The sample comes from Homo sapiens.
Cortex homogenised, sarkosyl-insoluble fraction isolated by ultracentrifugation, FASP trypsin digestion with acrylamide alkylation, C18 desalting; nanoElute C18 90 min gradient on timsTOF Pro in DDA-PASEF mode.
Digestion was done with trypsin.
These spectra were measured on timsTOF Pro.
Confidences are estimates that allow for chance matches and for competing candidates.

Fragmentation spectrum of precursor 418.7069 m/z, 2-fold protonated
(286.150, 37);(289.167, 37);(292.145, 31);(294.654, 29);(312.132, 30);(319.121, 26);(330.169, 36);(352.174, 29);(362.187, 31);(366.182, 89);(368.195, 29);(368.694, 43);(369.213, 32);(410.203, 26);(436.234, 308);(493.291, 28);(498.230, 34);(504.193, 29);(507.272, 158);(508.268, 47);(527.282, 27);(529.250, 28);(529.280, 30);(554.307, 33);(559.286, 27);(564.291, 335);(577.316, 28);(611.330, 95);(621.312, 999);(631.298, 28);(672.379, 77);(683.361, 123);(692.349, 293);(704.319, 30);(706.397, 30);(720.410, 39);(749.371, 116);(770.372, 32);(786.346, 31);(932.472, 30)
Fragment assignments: {"312.132": "b5-18", "362.187": "y3-17", "436.234": "y4", "507.272": "y5", "564.291": "y6", "621.312": "y7", "692.349": "y8", "749.371": "y9"}
Hits:
1. SGAGGAGGFR 99%
Precursor mass error: +6.7 ppm | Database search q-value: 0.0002 | Protein match: Alpha-internexin (INA, Q16352) | Protein positions: 30-39 | Protein's organism: Homo sapiens | Measured neutral mass: 835.399 Da